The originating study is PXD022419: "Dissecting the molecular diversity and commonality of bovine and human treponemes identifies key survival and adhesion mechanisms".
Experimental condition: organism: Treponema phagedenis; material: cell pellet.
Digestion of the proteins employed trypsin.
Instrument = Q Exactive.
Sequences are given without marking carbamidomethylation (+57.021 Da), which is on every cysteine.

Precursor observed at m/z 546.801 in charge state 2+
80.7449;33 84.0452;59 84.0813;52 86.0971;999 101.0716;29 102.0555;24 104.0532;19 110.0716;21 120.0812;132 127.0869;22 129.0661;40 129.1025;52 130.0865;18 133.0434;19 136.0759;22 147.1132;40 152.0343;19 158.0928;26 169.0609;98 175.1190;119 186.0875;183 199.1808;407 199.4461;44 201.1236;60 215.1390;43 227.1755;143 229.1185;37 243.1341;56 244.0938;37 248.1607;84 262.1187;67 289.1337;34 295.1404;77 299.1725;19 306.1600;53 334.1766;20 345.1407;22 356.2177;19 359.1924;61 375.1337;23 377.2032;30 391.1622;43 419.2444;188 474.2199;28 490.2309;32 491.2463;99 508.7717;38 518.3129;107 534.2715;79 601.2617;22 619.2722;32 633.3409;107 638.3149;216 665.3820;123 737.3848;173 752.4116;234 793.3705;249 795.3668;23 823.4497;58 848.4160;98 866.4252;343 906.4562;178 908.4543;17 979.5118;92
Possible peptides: {"ILEVFNETK": 0.99}
PTMs: none
Elemental formula: C50H81N11O16
Calculated monoisotopic mass: 1091.5863 Da
Backbone bonds with an ion: 8 of 8
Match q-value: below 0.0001
Precursor neutral mass: 1091.587 Da
Residues the ladder does not order: none
Peak labels: 84.05 -> imm E-H2O; 84.08 -> imm K-NH3; 86.10 -> imm L/I; 102.06 -> imm E; 120.08 -> imm F; 129.10 -> y1-H2O; 130.09 -> y1-NH3; 147.11 -> y1; 199.18 -> a2; 201.12 -> int. EV-CO; 215.14 -> int. LE-CO; 227.18 -> b2; 229.12 -> int. EV; 243.13 -> int. LE; 244.09 -> int. NE; 248.16 -> y2; 262.12 -> int. FN; 345.14 -> int. NET; 356.22 -> b3; 359.19 -> y3-H2O; 377.20 -> y3; 391.16 -> int. FNE; 474.22 -> y4-NH3; 490.23 -> int. EVFN; 491.25 -> y4; 638.31 -> y5; 737.38 -> y6; 848.42 -> y7-H2O; 866.43 -> y7; 979.51 -> y8